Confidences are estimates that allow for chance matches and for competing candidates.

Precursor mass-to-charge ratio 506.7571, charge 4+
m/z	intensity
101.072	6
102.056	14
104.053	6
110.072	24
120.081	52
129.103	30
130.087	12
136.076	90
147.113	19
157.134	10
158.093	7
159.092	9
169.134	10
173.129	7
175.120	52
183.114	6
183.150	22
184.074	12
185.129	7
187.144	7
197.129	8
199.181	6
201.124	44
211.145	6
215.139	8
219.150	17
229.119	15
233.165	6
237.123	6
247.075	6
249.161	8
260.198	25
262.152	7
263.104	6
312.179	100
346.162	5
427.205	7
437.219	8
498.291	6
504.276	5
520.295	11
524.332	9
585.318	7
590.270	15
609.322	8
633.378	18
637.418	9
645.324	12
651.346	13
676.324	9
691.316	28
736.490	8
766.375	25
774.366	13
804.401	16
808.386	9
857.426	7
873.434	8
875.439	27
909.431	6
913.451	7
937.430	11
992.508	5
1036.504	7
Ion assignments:
mz,ion
175.120,y1 +R
312.179,y2 +H
427.205,y3 +D
590.270,y4 +Y
691.316,y5 +T
346.162,y5++
804.401,y6 +L
875.439,y7 +A
229.119,b2 +VE
873.434,b7
437.219,b7++
1036.504,b8 +Y
158.093,y1-NH3
857.426,y7-H2O
201.124,a2
157.134,LA-CO internal
185.129,LA internal
187.144,LT-CO internal
197.129,LT-H2O internal
215.139,LT internal
102.056,imm(E)
104.053,imm(M)
110.072,imm(H)
136.076,imm(Y)
ID: VEIRPMM[Oxidation]YLALTYDHR - 65% or VEIRPM[Oxidation]MYLALTYDHR - 30%
Localization is not certain.
Source protein: dihydrolipoyllysine-residue succinyltransferase (NCU02438, Q7S3Y3); Residues: 382-397; Taxon: Neurospora crassa

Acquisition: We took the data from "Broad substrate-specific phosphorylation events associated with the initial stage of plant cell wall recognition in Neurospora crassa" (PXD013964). The sample originates from Neurospora crassa. Enzyme used for proteolysis: trypsin. Recorded on Q Exactive.